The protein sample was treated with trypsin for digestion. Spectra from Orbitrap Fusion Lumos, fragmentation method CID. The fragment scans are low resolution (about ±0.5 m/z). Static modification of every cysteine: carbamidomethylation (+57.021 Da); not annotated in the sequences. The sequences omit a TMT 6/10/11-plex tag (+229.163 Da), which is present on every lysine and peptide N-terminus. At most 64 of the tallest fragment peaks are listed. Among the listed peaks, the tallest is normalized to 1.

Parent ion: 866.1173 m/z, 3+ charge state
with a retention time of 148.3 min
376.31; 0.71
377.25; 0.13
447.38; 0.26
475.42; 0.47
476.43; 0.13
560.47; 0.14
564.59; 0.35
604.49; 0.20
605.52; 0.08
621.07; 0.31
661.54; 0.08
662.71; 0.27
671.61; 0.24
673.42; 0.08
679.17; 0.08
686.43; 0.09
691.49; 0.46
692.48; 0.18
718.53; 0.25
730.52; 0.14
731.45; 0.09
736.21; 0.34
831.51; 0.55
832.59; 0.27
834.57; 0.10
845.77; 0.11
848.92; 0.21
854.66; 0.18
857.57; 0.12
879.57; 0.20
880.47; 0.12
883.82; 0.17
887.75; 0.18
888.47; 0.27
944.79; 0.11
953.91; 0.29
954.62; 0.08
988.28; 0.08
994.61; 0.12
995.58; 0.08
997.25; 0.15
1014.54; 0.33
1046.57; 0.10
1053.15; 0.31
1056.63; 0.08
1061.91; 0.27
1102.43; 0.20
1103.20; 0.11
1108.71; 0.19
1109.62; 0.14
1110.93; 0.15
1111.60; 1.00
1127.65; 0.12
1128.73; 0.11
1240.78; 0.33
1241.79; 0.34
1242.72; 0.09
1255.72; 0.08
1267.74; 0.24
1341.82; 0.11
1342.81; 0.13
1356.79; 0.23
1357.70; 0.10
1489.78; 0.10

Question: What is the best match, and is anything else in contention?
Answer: DLGSQTPQALTFNDGMSEVK, almost certain, 99%

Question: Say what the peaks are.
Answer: y1 = 376.31, b6 = 831.51, y2 = 475.42, y4 = 691.49, b9^2+ = 564.59, b10 = 1240.78, b10^2+ = 621.07, b6 13C = 832.59, b11^2+ = 671.61, y10 = 1356.79, y3 = 604.49, y6 = 879.57, y8 = 1108.71, y4 13C = 692.48, y14^2+ = 883.82, b17^2+ = 997.25, b5 = 730.52, y2 13C = 476.43, y1 13C = 377.25, b9 = 1127.65, y6 13C = 880.47, y7 = 994.61, b11 = 1341.82, y10 13C = 1357.70, y9 = 1255.72, y3 13C = 605.52, b17-18^2+ = 988.28, y10^2+ = 679.17, y7 13C = 995.58, b8 = 1056.63

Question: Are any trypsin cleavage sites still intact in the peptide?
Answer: Zero.

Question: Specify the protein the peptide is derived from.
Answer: Zinc finger and BTB domain-containing protein 14 (ZBTB14, O43829), residues 230 to 249.